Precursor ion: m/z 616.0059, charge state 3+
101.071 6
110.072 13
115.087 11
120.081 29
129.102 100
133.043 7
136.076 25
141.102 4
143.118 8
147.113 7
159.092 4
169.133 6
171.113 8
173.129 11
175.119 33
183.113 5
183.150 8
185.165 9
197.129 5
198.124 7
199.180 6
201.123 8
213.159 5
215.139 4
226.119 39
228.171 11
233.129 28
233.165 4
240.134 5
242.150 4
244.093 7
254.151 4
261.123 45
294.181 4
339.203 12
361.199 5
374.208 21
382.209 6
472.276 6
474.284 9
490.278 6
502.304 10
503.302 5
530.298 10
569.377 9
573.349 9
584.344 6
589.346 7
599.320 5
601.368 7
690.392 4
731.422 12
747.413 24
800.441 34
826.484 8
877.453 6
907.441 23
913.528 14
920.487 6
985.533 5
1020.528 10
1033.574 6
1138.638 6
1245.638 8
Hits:
#1 VKPYLPQIC[Carbamidomethyl]GTVLW[Oxidation]R [0.40]
Matched peaks: 101.071 immonium Q; 133.043 immonium C(cam); 136.076 immonium Y; 159.092 immonium W; 175.119 y_1; 228.171 b_2; 339.203 internal LPQ; 374.208 y_6^2+; 490.278 y_3; 502.304 internal KPYL; 584.344 b_5-NH3; 589.346 y_4; 599.320 internal PYLPQ; 601.368 b_5; 690.392 y_5; 747.413 y_6; 826.484 b_7; 907.441 y_7; 1020.528 y_8; 1245.638 y_10

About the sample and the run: Sample conditions: material: SDS-PAGE gel band of immunoprecipitate; treatment: immunoprecipitation with monoclonal antibody; extract: antibody pull-down, in-gel digest. Protease used: trypsin. Fragmentation was carried out by HCD.